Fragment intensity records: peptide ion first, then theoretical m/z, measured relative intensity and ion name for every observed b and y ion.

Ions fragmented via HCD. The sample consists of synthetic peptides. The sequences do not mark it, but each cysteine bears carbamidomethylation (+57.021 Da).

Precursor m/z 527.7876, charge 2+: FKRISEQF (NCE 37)
166.0863;0.801 <y1>
276.1707;0.070 <b2>
294.1448;0.066 <y2>
316.6976;0.028 <b5^2>
381.2189;0.198 <b6^2>
432.2718;0.402 <b3>
445.2481;0.178 <b7^2>
454.2534;0.104 <y7^2>
545.3558;0.117 <b4>
632.3879;0.224 <b5>
761.4304;1.000 <b6>
779.4046;0.261 <y6>
889.4890;0.399 <b7>
907.4996;0.177 <y7>

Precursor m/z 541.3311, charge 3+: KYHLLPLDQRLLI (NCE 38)
132.1019;0.174 <y1>
215.1159;0.036 <b3^2>
245.1860;0.062 <y2>
271.6579;0.069 <b4^2>
292.1656;0.090 <b2>
328.2000;0.121 <b5^2>
376.7263;0.133 <b6^2>
429.2245;0.524 <b3>
433.2683;0.014 <b7^2>
484.3004;0.150 <y8^2>
514.3712;0.063 <y4>
542.3085;0.625 <b4>
632.8617;0.092 <b10^2>
642.4297;1.000 <y5>
655.3926;0.348 <b5>
689.4037;0.050 <b11^2>
745.9457;0.017 <b12^2>
752.4454;0.014 <b6>
757.4567;0.785 <y6>
870.5407;0.420 <y7>
967.5935;0.603 <y8>
980.5564;0.023 <b8>
1080.6776;0.017 <y9>

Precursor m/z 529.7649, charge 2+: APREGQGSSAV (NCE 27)
118.0863;0.301 <y1>
189.1234;0.912 <y2>
276.1554;0.278 <y3>
435.7068;0.554 <b9^2>
471.2254;0.315 <b10^2>
494.2463;0.273 <y10^2>
639.3209;0.265 <b6>
696.3423;0.338 <b7>
783.3744;0.599 <b8>
870.4064;1.000 <b9>
941.4435;0.912 <b10>